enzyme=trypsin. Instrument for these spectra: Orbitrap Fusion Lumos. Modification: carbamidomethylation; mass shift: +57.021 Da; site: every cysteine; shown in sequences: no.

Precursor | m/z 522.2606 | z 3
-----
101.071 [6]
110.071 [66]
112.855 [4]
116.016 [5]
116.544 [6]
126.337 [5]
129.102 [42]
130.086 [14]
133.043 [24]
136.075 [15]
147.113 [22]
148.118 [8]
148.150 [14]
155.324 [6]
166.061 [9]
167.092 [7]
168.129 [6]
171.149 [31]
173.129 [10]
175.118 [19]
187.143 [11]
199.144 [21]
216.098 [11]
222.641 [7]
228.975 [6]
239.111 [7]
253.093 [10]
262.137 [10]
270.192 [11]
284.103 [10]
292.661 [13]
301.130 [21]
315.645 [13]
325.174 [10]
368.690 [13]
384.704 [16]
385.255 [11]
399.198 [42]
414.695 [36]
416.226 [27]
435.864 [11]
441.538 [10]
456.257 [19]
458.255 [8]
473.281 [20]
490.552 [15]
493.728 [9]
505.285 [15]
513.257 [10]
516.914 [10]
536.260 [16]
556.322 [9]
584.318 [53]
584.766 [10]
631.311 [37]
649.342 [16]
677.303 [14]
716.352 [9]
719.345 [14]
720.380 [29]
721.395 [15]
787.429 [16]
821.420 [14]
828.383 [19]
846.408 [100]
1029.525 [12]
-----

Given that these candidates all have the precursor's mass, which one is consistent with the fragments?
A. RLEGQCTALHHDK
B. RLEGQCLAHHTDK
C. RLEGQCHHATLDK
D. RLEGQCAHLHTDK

(A)
In terms of matched b and y ions, the counts are 13 for A, 7 for B, 7 for C and 7 for D.

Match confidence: high
Explained peaks: Q immonium = 101.071, H immonium = 110.071, y1-H2O = 129.102, y1-NH3 = 130.086, C(cam) immonium = 133.043, y1 = 147.113, y2 = 262.137, b2 = 270.192, b5^2 = 292.661, y5^2 = 325.174, y3 = 399.198, b4 = 456.257, y4 = 536.260, a5 = 556.322, b5 = 584.318, y5 = 649.342, y6 = 720.380, y7 = 821.420, b9 = 1029.525